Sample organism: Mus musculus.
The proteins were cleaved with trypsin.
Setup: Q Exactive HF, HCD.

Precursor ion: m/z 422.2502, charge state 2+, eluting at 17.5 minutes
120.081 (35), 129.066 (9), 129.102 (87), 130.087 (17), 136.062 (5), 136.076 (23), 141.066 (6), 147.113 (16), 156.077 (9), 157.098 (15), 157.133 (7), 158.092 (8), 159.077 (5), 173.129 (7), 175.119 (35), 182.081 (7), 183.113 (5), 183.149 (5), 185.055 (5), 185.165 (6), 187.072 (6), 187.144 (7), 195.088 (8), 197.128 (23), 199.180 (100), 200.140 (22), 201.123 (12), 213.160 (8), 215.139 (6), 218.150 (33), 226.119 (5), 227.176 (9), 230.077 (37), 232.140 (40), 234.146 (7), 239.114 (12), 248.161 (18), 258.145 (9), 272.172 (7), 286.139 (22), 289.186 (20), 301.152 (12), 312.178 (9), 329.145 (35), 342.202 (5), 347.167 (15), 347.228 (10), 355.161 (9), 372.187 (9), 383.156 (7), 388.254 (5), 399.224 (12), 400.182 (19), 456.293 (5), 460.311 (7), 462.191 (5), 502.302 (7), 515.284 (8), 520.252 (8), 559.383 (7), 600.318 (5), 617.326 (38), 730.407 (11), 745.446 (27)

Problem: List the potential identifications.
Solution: LLDGQVAK [firm]

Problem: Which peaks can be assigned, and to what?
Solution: 129.102 (y1-H2O+); 130.087 (y1-NH3+); 147.113 (y1+); 199.180 (a2+); 200.140 (y2-H2O+); 201.123 (y2-NH3+); 218.150 (y2+); 227.176 (b2+); 286.139 (int LDG); 342.202 (b3+); 399.224 (b4+); 400.182 (int DGQV); 502.302 (y5+); 617.326 (y6+); 730.407 (y7+)

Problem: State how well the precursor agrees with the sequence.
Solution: We calculate m/z 422.2504, so the error is -0.4 ppm.